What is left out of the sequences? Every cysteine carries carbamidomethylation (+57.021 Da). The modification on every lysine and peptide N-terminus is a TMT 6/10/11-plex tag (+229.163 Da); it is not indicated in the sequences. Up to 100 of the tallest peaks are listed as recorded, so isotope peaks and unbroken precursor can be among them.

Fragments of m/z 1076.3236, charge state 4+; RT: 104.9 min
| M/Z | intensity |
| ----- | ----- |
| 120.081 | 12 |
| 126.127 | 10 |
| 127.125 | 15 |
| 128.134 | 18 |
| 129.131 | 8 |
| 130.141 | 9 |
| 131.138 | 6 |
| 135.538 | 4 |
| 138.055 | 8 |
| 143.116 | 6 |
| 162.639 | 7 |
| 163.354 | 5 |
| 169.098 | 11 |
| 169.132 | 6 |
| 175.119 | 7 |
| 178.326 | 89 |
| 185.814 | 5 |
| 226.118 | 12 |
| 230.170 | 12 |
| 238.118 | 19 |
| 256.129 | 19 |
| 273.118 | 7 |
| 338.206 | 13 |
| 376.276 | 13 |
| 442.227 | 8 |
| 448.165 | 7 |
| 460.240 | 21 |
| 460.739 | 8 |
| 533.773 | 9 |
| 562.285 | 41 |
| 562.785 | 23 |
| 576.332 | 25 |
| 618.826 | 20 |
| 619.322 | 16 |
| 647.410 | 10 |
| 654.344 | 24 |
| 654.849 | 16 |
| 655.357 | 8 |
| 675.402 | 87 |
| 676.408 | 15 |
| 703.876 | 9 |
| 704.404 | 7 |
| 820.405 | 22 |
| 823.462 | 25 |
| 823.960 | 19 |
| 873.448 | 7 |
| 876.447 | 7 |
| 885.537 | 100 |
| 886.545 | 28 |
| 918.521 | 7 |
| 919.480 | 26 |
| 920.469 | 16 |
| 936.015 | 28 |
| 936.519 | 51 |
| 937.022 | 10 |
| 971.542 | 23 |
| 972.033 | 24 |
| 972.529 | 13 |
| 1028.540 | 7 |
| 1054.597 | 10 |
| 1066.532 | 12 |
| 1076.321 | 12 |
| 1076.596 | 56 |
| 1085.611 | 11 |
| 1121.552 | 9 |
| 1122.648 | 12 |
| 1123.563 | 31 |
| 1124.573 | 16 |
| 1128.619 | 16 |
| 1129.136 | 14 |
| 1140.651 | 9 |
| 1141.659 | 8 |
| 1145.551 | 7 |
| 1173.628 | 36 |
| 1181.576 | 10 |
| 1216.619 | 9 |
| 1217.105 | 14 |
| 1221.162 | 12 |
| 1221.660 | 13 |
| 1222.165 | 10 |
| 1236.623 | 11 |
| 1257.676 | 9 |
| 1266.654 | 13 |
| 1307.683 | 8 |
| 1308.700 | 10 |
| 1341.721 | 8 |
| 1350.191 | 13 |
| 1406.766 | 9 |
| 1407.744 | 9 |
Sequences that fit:
  DAFQEVFGLAVVVGEAGQSNIAPQPVGYAAGLKGAQER - highly likely
Mods: only the fixed ones | Precursor mass error: -4.6 ppm | Matched intensity: 30% | Bonds covered: 12 of 37 | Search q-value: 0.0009 | Protein match: Protein PRRC1 (PRRC1, Q96M27) | Organism: Homo sapiens | Precursor neutral mass: 4301.265 Da
Fragment ions:
ion	m/z
y(1)	175.119
y(14)++	823.462
y(16)++	936.015
y(17)++	971.542
y(20)++	1128.619
y(22)++	1221.162
b(5)	820.405
b(6)	919.480
b(7)	1066.532
b(8)	1123.563
b(10)	1307.683
b(11)	1406.766
y(9)-H2O	1140.651
GQS internal	273.118
immonium F	120.081
whole tag	230.170
tag reporter	126.127
tag reporter	127.125
tag reporter	128.134
tag reporter	129.131
tag reporter	130.141
tag reporter	131.138
y(14)++ isotope	823.960
y(16)++ isotope	936.519
y(16)++ 2nd isotope	937.022
b(8) isotope	1124.573
y(9)-H2O isotope	1141.659
y(22)++ isotope	1221.660
y(22)++ 2nd isotope	1222.165

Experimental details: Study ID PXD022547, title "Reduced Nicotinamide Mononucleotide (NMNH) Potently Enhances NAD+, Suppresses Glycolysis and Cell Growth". Sample from Homo sapiens. Sample conditions: material: cultured cells. The protease used was trypsin. Instrument: Orbitrap Fusion Lumos; fragmentation: HCD.